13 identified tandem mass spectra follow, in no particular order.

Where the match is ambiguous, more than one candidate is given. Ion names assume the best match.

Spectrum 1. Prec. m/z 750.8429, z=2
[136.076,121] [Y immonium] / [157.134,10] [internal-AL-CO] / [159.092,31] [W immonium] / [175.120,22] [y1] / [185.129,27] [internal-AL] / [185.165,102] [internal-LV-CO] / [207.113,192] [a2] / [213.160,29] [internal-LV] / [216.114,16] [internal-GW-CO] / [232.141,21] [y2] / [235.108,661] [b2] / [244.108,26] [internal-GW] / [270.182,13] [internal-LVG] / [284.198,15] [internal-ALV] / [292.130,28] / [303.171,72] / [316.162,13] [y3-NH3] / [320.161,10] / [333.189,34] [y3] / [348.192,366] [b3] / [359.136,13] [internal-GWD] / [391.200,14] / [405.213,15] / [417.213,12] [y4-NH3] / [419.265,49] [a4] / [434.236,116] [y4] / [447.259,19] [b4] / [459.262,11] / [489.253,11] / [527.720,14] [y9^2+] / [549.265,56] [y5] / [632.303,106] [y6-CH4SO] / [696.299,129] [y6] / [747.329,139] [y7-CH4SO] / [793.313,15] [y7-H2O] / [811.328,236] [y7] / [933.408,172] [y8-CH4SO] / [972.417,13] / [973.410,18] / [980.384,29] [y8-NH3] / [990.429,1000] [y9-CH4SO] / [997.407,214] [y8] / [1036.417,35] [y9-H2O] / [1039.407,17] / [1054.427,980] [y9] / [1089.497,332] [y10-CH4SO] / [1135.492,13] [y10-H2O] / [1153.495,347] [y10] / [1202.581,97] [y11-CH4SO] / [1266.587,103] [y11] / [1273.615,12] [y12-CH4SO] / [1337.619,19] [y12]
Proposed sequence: YALVGWDM(ox)DTTGR
Confidence: 99%
Other possibilities: none found
PTMs: oxidation on M8
Molecular formula: C65H97N17O22S
Monoisotopic mass: 1499.6715 Da
Intensity explained: 97%
Bonds covered: 12 of 12

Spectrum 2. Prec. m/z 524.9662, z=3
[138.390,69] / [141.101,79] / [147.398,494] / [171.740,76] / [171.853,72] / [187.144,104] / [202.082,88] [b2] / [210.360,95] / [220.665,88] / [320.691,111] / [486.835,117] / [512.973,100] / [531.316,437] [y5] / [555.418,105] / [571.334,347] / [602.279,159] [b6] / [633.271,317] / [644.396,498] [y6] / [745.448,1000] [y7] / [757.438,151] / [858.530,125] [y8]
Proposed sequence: NSITGEIITLAEAIK
Confidence: 90%
Other possibilities: none found
PTMs: none
Molecular formula: C69H121N17O24
Monoisotopic mass: 1571.8770 Da
Intensity explained: 50%
Bonds covered: 6 of 14
Organism: Trichoplusia ni

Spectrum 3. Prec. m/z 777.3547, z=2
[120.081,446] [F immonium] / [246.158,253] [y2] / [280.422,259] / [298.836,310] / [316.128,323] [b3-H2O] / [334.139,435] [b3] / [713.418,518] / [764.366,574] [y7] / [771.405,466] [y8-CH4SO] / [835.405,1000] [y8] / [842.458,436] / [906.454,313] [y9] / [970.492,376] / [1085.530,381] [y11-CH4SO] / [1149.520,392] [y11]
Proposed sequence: EGFADQAATM(ox)AQAAR
Confidence: 90%
Other possibilities: none found
PTMs: oxidation on M10
Molecular formula: C63H100N20O24S
Monoisotopic mass: 1552.6940 Da
Intensity explained: 71%
Bonds covered: 6 of 14

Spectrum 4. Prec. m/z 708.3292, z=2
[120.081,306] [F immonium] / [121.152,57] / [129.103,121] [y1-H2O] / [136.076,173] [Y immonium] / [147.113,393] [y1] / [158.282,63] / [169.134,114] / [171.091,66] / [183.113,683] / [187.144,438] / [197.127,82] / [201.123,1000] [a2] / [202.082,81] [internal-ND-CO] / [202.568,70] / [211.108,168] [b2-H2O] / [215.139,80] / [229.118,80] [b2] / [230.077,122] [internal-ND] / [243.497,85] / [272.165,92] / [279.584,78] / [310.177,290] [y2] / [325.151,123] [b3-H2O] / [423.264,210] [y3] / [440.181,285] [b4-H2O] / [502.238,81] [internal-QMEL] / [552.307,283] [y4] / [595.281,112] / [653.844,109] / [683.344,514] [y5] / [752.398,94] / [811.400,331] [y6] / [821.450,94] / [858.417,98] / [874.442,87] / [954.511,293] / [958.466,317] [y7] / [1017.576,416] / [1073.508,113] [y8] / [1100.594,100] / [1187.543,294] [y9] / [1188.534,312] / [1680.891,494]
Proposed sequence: EVNDFQMELYK
Confidence: 99%
Other possibilities: none found
PTMs: none
Molecular formula: C63H94N14O21S
Monoisotopic mass: 1414.6439 Da
Intensity explained: 56%
Bonds covered: 9 of 10

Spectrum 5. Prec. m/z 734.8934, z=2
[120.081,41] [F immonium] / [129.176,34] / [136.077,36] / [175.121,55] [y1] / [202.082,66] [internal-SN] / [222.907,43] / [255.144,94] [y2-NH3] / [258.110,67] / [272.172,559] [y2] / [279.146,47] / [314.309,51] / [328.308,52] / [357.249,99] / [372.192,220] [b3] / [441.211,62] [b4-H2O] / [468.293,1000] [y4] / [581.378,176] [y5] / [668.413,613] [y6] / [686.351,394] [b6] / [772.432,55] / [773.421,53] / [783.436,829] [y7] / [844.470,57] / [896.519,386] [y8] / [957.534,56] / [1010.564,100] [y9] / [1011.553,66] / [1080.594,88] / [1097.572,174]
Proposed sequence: (pyro)-QFLSNLDSLPVPR
Confidence: 99%
Other possibilities: none found
PTMs: cyclisation to pyroglutamate on the N-terminus
Molecular formula: C67H105N17O20
Monoisotopic mass: 1467.7722 Da
Intensity explained: 82%
Bonds covered: 9 of 12
Organism: Trichoplusia ni

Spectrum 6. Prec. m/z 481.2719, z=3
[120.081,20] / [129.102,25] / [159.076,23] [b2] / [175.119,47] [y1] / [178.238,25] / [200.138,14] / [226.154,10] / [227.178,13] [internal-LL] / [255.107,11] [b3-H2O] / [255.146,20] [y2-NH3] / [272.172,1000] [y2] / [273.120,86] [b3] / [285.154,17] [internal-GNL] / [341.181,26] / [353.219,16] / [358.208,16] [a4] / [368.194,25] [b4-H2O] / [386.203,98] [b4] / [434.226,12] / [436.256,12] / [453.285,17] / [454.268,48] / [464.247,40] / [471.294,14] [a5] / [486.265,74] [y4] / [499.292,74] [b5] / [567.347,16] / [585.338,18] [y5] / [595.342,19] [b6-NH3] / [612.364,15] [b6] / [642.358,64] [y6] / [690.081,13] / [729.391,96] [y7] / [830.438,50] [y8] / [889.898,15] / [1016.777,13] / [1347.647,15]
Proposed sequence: TGNLLLTSGVVDPR
Confidence: 99%
Other possibilities: none found
PTMs: none
Molecular formula: C62H108N18O21
Monoisotopic mass: 1440.7936 Da
Intensity explained: 84%
Bonds covered: 11 of 13
Organism: Trichoplusia ni

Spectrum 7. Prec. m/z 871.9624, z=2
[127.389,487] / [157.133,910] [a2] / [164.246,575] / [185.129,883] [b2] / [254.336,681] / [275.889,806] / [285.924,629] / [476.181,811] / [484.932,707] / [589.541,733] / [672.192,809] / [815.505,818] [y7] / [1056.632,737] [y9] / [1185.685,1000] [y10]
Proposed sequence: LAEDEEQLNQLLSIK
Confidence: 90%
Other possibilities: none found
PTMs: none
Molecular formula: C75H127N19O28
Monoisotopic mass: 1741.9098 Da
Intensity explained: 41%
Bonds covered: 4 of 14
Organism: Trichoplusia ni

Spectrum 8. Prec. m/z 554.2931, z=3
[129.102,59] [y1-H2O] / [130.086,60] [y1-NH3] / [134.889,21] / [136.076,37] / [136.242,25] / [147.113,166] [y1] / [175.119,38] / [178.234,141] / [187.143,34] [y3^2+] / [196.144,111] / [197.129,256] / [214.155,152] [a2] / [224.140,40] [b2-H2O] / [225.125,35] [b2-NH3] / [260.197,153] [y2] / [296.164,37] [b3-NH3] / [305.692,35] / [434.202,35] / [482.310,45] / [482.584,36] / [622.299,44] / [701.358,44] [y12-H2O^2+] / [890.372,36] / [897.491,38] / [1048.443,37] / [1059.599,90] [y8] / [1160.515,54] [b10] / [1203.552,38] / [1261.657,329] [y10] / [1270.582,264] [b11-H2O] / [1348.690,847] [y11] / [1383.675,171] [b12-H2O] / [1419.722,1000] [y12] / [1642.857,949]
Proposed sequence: QLASSDRWESQLLK
Confidence: 99%
Other possibilities: none found
PTMs: none
Molecular formula: C72H117N21O24
Monoisotopic mass: 1659.8580 Da
Intensity explained: 65%
Bonds covered: 8 of 13

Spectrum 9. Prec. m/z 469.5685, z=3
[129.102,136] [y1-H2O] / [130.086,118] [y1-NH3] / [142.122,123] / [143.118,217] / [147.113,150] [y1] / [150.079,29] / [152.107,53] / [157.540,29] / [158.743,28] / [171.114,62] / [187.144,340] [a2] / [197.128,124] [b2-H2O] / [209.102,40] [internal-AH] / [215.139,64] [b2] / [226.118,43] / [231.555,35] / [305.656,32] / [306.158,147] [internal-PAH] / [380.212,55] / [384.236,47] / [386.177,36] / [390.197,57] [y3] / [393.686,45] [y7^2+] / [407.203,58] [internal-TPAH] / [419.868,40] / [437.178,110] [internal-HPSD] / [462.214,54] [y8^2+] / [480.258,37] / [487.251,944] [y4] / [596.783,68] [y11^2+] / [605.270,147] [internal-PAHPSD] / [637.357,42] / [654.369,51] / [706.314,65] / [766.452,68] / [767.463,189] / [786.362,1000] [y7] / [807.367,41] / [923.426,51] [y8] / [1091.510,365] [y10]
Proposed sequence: LTTPAHPSDPNEK
Confidence: 99%
Other possibilities: none found
PTMs: none
Molecular formula: C60H95N17O22
Monoisotopic mass: 1405.6838 Da
Intensity explained: 75%
Bonds covered: 7 of 12
Organism: Trichoplusia ni

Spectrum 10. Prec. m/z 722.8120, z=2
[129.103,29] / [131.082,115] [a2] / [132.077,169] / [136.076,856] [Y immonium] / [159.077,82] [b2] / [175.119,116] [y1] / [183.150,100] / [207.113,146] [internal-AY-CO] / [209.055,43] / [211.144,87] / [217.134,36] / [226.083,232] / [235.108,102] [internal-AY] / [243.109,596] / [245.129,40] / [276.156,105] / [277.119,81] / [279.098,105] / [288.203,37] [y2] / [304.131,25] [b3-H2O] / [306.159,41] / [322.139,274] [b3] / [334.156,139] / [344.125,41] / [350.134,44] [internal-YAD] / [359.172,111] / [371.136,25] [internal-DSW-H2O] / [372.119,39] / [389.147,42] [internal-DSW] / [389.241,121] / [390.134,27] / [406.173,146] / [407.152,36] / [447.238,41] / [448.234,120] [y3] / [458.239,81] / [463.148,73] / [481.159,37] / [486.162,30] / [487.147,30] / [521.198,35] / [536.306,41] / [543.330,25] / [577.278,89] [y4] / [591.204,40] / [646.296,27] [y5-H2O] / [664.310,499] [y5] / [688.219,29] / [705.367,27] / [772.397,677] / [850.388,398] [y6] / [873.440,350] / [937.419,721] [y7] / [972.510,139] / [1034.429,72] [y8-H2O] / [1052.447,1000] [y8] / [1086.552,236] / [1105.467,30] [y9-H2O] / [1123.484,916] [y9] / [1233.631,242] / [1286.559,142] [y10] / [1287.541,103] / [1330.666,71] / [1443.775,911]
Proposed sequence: SAYADSWSEC(cam)LR
Confidence: 99%
Other possibilities: none found
PTMs: carbamidomethylation on C10
Molecular formula: C61H89N17O22S
Monoisotopic mass: 1443.6089 Da
Intensity explained: 51%
Bonds covered: 10 of 11
Organism: Trichoplusia ni

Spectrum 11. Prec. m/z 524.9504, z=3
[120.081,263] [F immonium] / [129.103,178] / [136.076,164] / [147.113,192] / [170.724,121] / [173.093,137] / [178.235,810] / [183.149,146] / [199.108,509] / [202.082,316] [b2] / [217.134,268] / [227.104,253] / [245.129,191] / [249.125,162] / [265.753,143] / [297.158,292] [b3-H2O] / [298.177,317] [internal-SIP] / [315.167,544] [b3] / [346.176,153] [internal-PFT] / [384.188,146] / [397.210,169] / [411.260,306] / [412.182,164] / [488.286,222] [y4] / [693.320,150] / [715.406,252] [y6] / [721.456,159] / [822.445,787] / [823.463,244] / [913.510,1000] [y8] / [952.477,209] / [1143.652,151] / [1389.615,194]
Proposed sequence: NSIPFTPTQVEAIR
Confidence: 90%
Other possibilities: none found
PTMs: none
Molecular formula: C70H113N19O22
Monoisotopic mass: 1571.8308 Da
Intensity explained: 36%
Bonds covered: 5 of 13
Organism: Trichoplusia ni

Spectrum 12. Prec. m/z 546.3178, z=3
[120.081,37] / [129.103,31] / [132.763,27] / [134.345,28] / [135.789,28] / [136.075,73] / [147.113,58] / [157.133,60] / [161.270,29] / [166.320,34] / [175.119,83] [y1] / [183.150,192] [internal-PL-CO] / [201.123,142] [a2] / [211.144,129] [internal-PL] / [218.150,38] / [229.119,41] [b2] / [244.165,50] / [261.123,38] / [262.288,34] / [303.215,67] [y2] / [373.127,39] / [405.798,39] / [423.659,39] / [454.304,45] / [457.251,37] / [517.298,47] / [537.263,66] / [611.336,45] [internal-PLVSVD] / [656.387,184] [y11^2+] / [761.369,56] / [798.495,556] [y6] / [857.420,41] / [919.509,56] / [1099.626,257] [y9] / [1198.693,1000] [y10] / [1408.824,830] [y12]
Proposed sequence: LDPLVSVDLRPEKR
Confidence: 99%
Other possibilities: none found
PTMs: none
Molecular formula: C72H125N21O22
Monoisotopic mass: 1635.9308 Da
Intensity explained: 77%
Bonds covered: 7 of 13

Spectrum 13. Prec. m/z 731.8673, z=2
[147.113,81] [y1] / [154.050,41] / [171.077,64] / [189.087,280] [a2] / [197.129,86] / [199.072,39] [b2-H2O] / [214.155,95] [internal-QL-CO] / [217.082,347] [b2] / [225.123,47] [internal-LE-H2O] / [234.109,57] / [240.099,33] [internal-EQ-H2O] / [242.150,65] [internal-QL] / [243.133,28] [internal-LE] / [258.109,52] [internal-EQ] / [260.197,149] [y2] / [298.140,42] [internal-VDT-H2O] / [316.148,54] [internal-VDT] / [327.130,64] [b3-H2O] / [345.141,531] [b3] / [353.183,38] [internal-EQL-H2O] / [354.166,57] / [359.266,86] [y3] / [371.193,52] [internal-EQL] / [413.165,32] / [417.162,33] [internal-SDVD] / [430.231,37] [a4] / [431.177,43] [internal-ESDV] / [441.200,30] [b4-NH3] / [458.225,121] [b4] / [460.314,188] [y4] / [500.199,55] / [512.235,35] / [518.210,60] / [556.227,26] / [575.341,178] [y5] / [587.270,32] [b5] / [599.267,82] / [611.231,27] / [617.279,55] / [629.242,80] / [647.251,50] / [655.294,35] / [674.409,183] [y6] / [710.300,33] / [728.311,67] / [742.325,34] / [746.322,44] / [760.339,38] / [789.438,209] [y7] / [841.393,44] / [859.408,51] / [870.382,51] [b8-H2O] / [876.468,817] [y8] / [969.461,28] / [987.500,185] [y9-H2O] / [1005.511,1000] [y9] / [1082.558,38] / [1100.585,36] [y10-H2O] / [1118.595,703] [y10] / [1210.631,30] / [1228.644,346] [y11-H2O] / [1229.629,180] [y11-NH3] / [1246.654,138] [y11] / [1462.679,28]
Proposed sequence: SEQLESDVDTVLK
Confidence: 99%
Other possibilities: none found
PTMs: none
Molecular formula: C61H103N15O26
Monoisotopic mass: 1461.7199 Da
Intensity explained: 84%
Bonds covered: 11 of 12
Organism: Trichoplusia ni

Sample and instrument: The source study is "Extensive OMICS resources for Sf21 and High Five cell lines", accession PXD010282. Organisms in this study: Spodoptera frugiperda and Trichoplusia ni. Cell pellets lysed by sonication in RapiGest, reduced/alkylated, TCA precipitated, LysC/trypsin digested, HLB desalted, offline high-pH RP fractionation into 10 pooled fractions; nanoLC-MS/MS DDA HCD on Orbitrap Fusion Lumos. The peptides come from proteins digested with trypsin. Charge deconvolution was applied to those fragments whose charge was readable.